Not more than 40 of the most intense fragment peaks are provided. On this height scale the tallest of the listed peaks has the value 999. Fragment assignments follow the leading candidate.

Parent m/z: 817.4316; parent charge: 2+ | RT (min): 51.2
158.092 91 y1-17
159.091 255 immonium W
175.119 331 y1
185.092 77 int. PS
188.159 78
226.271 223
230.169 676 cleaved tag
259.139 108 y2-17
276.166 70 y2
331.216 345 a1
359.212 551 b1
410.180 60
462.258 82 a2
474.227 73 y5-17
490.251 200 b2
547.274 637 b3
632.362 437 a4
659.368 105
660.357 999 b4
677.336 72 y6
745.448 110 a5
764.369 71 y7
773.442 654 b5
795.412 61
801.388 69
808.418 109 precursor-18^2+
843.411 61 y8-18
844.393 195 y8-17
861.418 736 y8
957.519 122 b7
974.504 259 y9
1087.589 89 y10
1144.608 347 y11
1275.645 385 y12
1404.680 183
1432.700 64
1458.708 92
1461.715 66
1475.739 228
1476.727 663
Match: [+229.1629]-EMGIIPSWGGTTR
Assignment confidence: firm
Matched intensity: 81%
Bond coverage: 9 of 12
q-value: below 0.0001
Source protein: Ethylmalonyl-CoA decarboxylase (ECHDC1, Q9NTX5)
Location: 186-198
Residues whose order the peaks leave open: W8-T11

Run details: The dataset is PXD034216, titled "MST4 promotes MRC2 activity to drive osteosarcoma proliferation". The sample was obtained from Homo sapiens. Sample conditions: strain: SaOS-2; material: osteosarcoma cells; tmt mix: MST4 overexpression and empty vector control, three replicates each. The digesting enzyme was trypsin. Peptides were fragmented with HCD and the spectra were recorded on Orbitrap Fusion.